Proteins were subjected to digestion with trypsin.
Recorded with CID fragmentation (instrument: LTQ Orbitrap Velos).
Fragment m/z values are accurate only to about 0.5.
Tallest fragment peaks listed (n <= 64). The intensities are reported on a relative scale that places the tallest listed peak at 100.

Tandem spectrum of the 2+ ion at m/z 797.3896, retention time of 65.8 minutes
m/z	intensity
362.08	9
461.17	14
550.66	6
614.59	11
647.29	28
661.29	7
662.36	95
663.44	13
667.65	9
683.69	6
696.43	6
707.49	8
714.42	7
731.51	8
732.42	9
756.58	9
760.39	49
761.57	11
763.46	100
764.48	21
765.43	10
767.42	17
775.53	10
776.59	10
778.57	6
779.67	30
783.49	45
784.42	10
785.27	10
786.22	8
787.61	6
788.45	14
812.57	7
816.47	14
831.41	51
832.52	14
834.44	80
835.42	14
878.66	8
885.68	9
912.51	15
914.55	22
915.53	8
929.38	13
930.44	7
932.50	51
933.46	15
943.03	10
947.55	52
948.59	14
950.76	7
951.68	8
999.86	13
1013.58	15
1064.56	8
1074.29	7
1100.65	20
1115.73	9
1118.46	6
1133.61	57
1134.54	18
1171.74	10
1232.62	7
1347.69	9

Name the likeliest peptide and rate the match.
M[Oxidation]VDVWLATPFEGGR
Confidence: near certain
Other contenders: none in contention

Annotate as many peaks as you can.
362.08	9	b3
461.17	14	b4
550.66	6	unassigned
614.59	11	unassigned
647.29	28	b5
661.29	7	unassigned
662.36	95	y6
663.44	13	y6 13C
667.65	9	unassigned
683.69	6	unassigned
696.43	6	unassigned
707.49	8	unassigned
714.42	7	unassigned
731.51	8	unassigned
732.42	9	a6
756.58	9	unassigned
760.39	49	b6
761.57	11	b6 13C
763.46	100	y7
764.48	21	y7 13C
765.43	10	unassigned
767.42	17	unassigned
775.53	10	unassigned
776.59	10	unassigned
778.57	6	unassigned
779.67	30	unassigned
783.49	45	unassigned
784.42	10	unassigned
785.27	10	unassigned
786.22	8	unassigned
787.61	6	unassigned
788.45	14	prec-H2O 2+
812.57	7	unassigned
816.47	14	y8-H2O
831.41	51	b7
832.52	14	b7 13C
834.44	80	y8
835.42	14	y8 13C
878.66	8	unassigned
885.68	9	unassigned
912.51	15	unassigned
914.55	22	b8-H2O
915.53	8	b8-H2O 13C
929.38	13	unassigned
930.44	7	unassigned
932.50	51	b8
933.46	15	b8 13C
943.03	10	unassigned
947.55	52	y9
948.59	14	y9 13C
950.76	7	unassigned
951.68	8	unassigned
999.86	13	unassigned
1013.58	15	unassigned
1064.56	8	unassigned
1074.29	7	unassigned
1100.65	20	unassigned
1115.73	9	unassigned
1118.46	6	unassigned
1133.61	57	y10
1134.54	18	y10 13C
1171.74	10	unassigned
1232.62	7	y11
1347.69	9	y12

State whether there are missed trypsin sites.
None present.

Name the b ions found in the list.
b3, b4, b5, b6, b7 and b8.